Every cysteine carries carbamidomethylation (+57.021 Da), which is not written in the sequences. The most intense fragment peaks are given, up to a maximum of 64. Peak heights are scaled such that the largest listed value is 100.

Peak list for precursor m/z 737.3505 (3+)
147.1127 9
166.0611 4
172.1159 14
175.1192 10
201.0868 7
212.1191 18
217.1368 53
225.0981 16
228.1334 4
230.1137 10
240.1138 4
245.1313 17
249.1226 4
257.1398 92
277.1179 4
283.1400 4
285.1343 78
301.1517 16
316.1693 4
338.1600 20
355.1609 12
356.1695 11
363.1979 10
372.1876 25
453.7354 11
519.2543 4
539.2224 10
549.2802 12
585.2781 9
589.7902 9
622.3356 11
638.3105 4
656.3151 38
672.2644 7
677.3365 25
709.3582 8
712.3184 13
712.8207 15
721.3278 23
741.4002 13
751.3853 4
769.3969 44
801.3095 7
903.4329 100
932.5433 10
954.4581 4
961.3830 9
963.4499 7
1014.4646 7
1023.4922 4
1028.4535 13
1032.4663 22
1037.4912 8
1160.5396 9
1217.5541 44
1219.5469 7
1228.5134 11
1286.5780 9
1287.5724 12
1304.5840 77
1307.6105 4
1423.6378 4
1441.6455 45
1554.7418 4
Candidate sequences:
1. HFATQAIHSGQEPEQWTSR, 99%
Modified residues: none
Formula: C96H140N30O31
Mass error: -0.2 ppm
Share of listed intensity explained: 78%
Bonds covered: 14 of 18
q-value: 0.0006
Taxon: Equus caballus
Precursor neutral mass: 2209.030 Da
Peptide ends: one end was not made by the enzyme
Order not shown by the fragments: H1-F2, T4-Q5, P13-E14, T17-S18
Annotation:
- 175.1192: y1
- 225.0981: internal-HS
- 230.1137: internal-TQ
- 257.1398: a2
- 283.1400: internal-ATQ-H2O
- 285.1343: b2
- 301.1517: internal-ATQ
- 338.1600: b3-H2O
- 355.1609: internal-QEP
- 356.1695: b3
- 363.1979: y3
- 372.1876: internal-ATQA
- 453.7354: b8^2
- 549.2802: y4
- 585.2781: b5
- 589.7902: b11^2
- 638.3105: b6-H2O
- 656.3151: b6
- 677.3365: y5
- 712.3184: y12-H2O^2
- 712.8207: y12-NH3^2
- 721.3278: y12^2
- 741.4002: a7
- 751.3853: b7-H2O
- 769.3969: b7
- 903.4329: y7
- 954.4581: y17-H2O^2
- 963.4499: y17^2
- 1014.4646: y8-H2O
- 1032.4663: y8
- 1160.5396: y9
- 1217.5541: y10
- 1286.5780: y11-H2O
- 1287.5724: y11-NH3
- 1304.5840: y11
- 1307.6105: b12
- 1423.6378: y12-H2O
- 1441.6455: y12
- 1554.7418: y13

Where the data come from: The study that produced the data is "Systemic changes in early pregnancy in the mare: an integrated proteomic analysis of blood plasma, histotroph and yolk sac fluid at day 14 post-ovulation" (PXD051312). The sample analysed here came from Equus caballus. Proteins were subjected to digestion with trypsin. For these spectra the fragmentation method was HCD.